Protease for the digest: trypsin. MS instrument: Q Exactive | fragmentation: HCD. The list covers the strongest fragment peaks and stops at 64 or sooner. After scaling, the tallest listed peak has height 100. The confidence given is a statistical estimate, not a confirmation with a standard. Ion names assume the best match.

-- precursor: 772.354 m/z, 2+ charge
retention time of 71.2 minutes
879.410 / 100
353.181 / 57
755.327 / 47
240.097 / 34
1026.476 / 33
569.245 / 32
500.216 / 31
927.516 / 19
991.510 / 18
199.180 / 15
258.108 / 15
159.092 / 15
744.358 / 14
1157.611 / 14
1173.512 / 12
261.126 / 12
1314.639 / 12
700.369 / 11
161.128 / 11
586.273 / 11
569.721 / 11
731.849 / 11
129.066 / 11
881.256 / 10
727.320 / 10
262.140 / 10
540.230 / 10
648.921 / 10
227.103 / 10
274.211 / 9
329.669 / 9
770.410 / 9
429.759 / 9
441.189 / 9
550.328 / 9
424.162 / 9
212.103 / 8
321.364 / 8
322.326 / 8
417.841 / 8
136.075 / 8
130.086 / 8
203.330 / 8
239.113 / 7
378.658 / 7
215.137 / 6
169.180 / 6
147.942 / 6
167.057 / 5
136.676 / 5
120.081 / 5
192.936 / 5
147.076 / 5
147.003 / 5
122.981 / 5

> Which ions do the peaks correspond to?
ion	m/z
y2 +DK	262.140
y4 +DY	540.230
y7 +PEI	879.410
y8 +F	1026.476
y9 +M(+15.99)	1173.512
b2 +EQ	258.108
y1-17	130.086
b2-18	240.097
b3-18	353.181
b4-18	500.216
int PE	227.103
int IM(+15.99)	261.126
F immonium	120.081
Y immonium	136.075

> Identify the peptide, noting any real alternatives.
EQIM(+15.99)FPEIDYDK
Certainty: 99%

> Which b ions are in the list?
b2.

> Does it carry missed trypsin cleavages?
There are none.

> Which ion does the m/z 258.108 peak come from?
mz=258.108; ion=b2; description=the first 2 residues (EQ), charge 1+